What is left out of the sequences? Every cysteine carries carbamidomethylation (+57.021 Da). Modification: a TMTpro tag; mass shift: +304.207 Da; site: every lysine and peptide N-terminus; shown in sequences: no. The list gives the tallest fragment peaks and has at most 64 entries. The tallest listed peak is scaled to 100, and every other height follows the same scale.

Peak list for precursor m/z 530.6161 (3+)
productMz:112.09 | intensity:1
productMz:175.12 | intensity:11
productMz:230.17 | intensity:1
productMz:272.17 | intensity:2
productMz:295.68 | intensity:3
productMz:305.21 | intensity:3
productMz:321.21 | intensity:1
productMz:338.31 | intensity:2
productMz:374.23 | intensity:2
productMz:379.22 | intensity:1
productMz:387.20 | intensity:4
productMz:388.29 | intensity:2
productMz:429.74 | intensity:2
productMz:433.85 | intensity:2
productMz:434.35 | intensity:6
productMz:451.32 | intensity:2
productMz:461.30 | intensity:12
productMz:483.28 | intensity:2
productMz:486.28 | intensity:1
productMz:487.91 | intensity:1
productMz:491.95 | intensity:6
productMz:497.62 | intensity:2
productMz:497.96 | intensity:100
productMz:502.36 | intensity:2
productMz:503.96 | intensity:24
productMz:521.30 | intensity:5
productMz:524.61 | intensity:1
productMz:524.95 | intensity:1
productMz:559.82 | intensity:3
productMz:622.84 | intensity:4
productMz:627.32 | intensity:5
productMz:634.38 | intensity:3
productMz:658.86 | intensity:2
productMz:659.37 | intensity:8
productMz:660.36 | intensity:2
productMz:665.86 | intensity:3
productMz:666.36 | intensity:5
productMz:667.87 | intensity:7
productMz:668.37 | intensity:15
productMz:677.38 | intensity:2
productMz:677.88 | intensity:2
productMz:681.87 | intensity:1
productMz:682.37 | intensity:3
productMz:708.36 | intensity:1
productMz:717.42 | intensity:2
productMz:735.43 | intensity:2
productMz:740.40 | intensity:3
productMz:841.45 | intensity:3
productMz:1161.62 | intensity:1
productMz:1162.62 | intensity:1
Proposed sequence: S(+79.97)FLTLTRPDR (0.99)
Elemental formula: C61[13C]7H114N17[15N]2O22P; Monoisotopic mass: 1588.8299 Da; Precursor mass error: -2.2 ppm; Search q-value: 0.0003; Order not shown by the fragments: L5-R7, P8-D9
Fragment annotation: 497.96 is precursor-H3PO4^3 | 175.12 is y1 | 659.37 is b9-H3PO4^2 | 521.30 is b2-H3PO4 | 627.32 is y5-NH3 | 387.20 is y3 | 841.45 is y7-NH3 | 305.21 is whole tag | 634.38 is b3-H3PO4 | 559.82 is y9^2 | 740.40 is y6-NH3 | 735.43 is b4-H3PO4 | 429.74 is y7^2 | 486.28 is y8^2 | 708.36 is b9^2 | 112.09 is Imm-R-NH3 | 524.95 is precursor-H2O^3 13C | 379.22 is y6^2 | 524.61 is precursor-H2O^3

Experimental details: The sample: fraction: 6. The protease here was trypsin. Note that fragmentation was by HCD.